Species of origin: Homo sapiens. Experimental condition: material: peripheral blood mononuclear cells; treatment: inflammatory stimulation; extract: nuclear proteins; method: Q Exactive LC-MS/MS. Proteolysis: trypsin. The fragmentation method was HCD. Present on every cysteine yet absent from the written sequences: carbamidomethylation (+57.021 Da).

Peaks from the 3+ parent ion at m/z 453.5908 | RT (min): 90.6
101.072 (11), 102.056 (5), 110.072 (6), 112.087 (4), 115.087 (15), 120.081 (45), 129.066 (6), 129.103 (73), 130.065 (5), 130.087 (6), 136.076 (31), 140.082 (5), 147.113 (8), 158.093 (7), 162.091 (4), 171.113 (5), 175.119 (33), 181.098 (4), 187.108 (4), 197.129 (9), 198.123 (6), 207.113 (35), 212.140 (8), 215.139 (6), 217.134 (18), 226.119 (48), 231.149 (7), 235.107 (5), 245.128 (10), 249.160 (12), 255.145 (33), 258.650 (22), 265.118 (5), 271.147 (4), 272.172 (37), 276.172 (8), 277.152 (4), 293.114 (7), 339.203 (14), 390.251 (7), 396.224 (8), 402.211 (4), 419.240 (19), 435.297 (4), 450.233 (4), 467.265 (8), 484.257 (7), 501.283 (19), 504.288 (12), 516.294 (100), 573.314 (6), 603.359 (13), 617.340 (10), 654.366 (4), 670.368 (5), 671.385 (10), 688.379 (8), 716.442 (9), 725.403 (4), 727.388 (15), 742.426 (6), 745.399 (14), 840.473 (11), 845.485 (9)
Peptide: KFPQLGATPFPR
Match confidence: very high, 99%
Elemental formula: C65H99N17O15
Calculated monoisotopic mass: 1357.7507 Da
Precursor mass error: -0.1 ppm
Precursor neutral mass: 1357.751 Da
Annotated peaks:
101.072 11 Imm-Q
102.056 5 ?
110.072 6 ?
112.087 4 Imm-R-NH3
115.087 15 ?
120.081 45 Imm-F
129.066 6 int. GA
129.103 73 ?
130.065 5 ?
130.087 6 ?
136.076 31 ?
140.082 5 ?
147.113 8 ?
158.093 7 y1-NH3
162.091 4 ?
171.113 5 int. LG
175.119 33 y1
181.098 4 ?
187.108 4 ?
197.129 9 ?
198.123 6 int. PQ-CO
207.113 35 ?
212.140 8 ?
215.139 6 ?
217.134 18 int. FP-CO
226.119 48 int. PQ
231.149 7 ?
235.107 5 ?
245.128 10 int. FP
249.160 12 ?
255.145 33 y2-NH3
258.650 22 y4(2+)
265.118 5 ?
271.147 4 ?
272.172 37 y2
276.172 8 b2
277.152 4 ?
293.114 7 ?
339.203 14 int. PQL
390.251 7 ?
396.224 8 int. PQLG
402.211 4 y3-NH3
419.240 19 y3
435.297 4 ?
450.233 4 ?
467.265 8 int. PQLGA
484.257 7 b4-NH3
501.283 19 b4
504.288 12 ?
516.294 100 y4
573.314 6 ?
603.359 13 ?
617.340 10 y5
654.366 4 b6-NH3
670.368 5 y6-H2O
671.385 10 b6
688.379 8 y6
716.442 9 ?
725.403 4 b7-NH3
727.388 15 y7-H2O
742.426 6 b7
745.399 14 y7
840.473 11 y8-H2O
845.485 9 ?